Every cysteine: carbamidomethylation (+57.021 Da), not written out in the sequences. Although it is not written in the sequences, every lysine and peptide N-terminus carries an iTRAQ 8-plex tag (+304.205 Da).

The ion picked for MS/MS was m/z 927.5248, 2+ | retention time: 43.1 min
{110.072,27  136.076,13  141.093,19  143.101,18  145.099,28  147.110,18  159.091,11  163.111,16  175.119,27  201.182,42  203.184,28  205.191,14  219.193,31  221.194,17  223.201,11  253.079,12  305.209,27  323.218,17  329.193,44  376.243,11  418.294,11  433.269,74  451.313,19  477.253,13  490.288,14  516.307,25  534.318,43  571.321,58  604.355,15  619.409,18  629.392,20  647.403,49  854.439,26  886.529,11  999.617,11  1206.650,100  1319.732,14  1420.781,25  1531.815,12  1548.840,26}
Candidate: QTLPAALPADLQ(deam)GPR at M+1 (90%)
Elemental formula: C75[13C]7H137N22[15N]O25
Calculated monoisotopic mass: 1852.0361 Da
Backbone bonds with an ion: 8 of 14
Taxon: Penaeus vannamei
Precursor neutral mass: 1853.035 Da (M+1 peak)
Peak annotations:
1206.65: y12
433.27: b1
571.32: y5
647.40: b3
329.19: y3
534.32: b2
175.12: y1
854.44: y8
1420.78: y14
516.31: b2-H2O
629.39: b3-H2O
619.41: a3
1319.73: y13
999.62: b7
886.53: b6

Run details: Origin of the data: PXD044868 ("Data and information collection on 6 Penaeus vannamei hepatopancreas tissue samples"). Sampled organism(s): Penaeus vannamei. Hepatopancreas protein extraction, iTRAQ labelling of pooled subgroups (3 per group), LC-MS/MS on a Q Exactive HF. Sample conditions: material: hepatopancreas; treatment: white spot syndrome virus infection; time: 12 h post infection. Peptides were generated by digestion with trypsin. Tandem mass spectra were obtained on Q Exactive HF.